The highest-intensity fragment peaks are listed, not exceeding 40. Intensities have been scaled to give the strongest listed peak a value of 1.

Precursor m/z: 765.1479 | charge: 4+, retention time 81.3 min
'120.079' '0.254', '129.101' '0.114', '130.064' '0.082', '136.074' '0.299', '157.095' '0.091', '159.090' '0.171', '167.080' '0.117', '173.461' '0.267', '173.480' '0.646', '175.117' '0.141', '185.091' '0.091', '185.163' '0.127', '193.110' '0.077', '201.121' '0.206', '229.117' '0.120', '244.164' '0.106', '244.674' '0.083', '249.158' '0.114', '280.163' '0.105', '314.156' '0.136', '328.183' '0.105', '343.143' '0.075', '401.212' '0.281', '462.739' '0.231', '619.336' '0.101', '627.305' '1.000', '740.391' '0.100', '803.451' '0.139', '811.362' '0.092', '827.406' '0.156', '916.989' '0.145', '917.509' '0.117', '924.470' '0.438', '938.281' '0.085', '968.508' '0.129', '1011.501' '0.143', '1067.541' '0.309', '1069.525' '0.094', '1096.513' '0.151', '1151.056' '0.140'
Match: ISC(cam)VVDHAGLTKPIIIDWDPSLPEPER
Estimated probability: 90%
Lower-ranked matches: none
PTMs: carbamidomethylation on C3
Calculated monoisotopic mass: 3056.5641 Da
Mass error: -0.5 ppm
Bonds covered: 9 of 26
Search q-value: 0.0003
Organism: Labeo rohita
Order taken from the database: I1-S2, C3-H7, A8-D17, W18-D19, P23-E24, P25-E26
Peak assignments: y5+ = 627.305, y8+ = 924.470, b19++ = 1067.541, y3+ = 401.212, y8++ = 462.739, b2+ = 201.121, immonium W = 159.090, y7+ = 827.406, b17++ = 916.989, y1+ = 175.117, b21-NH3++ = 1151.056, y5++ = 314.156, ID internal = 229.117, PS-H2O internal = 167.080, y6+ = 740.391, b7+ = 811.362, PS internal = 185.091, PS-CO internal = 157.095, b3-H2O+ = 343.143

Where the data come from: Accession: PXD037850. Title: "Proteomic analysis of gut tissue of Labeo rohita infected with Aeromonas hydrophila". Organism of origin: Labeo rohita. Sample details: material: intestine tissue; treatment: vehicle (PBS injection); time: 48 hours post infection. The sample was digested using trypsin. Instrument: Orbitrap Fusion; fragmentation: HCD.